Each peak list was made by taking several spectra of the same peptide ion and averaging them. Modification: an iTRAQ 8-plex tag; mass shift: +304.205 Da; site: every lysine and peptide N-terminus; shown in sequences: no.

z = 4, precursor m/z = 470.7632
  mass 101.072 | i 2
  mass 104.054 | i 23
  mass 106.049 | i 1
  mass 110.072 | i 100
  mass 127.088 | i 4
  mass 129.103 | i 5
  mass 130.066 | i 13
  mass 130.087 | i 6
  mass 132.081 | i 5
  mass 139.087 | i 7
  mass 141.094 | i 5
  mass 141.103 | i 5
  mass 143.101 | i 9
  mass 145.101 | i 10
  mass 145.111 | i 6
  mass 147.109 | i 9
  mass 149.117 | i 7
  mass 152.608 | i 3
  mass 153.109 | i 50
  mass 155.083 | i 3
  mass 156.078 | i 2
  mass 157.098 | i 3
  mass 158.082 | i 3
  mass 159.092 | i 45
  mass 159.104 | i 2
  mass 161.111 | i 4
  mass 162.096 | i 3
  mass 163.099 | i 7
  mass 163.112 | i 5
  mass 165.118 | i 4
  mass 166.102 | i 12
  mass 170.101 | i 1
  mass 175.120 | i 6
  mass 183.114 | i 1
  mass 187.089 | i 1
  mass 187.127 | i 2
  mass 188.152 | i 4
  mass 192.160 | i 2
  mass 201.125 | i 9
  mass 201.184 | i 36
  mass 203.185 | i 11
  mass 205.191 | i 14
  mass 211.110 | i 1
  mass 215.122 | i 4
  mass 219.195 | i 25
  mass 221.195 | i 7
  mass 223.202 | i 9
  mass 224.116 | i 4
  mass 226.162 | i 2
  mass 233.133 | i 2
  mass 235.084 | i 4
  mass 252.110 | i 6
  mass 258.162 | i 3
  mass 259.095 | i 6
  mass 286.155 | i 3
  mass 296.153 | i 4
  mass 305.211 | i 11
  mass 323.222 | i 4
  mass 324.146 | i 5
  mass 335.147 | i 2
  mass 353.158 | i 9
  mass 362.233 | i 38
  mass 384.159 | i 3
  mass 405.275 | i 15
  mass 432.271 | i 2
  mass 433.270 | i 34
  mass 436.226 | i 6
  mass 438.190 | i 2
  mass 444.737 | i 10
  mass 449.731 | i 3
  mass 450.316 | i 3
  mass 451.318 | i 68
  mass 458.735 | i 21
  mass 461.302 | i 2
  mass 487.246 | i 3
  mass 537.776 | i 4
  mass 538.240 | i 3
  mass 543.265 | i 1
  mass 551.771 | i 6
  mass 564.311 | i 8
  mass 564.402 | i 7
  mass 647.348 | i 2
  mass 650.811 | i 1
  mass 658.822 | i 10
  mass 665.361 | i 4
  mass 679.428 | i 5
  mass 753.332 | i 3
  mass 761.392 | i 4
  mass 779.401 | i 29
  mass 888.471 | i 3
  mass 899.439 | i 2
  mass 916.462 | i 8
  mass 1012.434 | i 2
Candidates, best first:
#1 GAMTNHWVDIK, 0.99
Formula: C70[13C]14H134N22[15N]2O22S; Theoretical neutral mass: 1879.0236 Da; Intensity explained: 56%; Residues the ladder does not order: none
Marked peaks: 104.054 (Imm-M), 110.072 (Imm-H), 159.092 (Imm-W), 224.116 (internal NH-CO), 226.162 (y1^2), 252.110 (internal NH), 258.162 (internal WV-CO), 286.155 (internal WV), 296.153 (internal HW-CO), 305.211 (whole tag), 324.146 (internal HW), 335.147 (internal TNH-H2O), 353.158 (internal TNH), 362.233 (b1), 405.275 (a2), 433.270 (b2), 438.190 (internal NHW), 449.731 (b6-H2O^2), 451.318 (y1), 458.735 (b6^2), 538.240 (internal HWVD), 543.265 (b7-NH3^2), 551.771 (b7^2), 564.311 (b3), 564.402 (y2), 647.348 (b4-H2O), 658.822 (b9^2), 665.361 (b4), 679.428 (y3), 761.392 (b5-H2O), 779.401 (b5), 888.471 (a6), 899.439 (b6-NH3), 916.462 (b6)

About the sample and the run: Organism(s): Escherichia coli. Peptide fragmentation: HCD.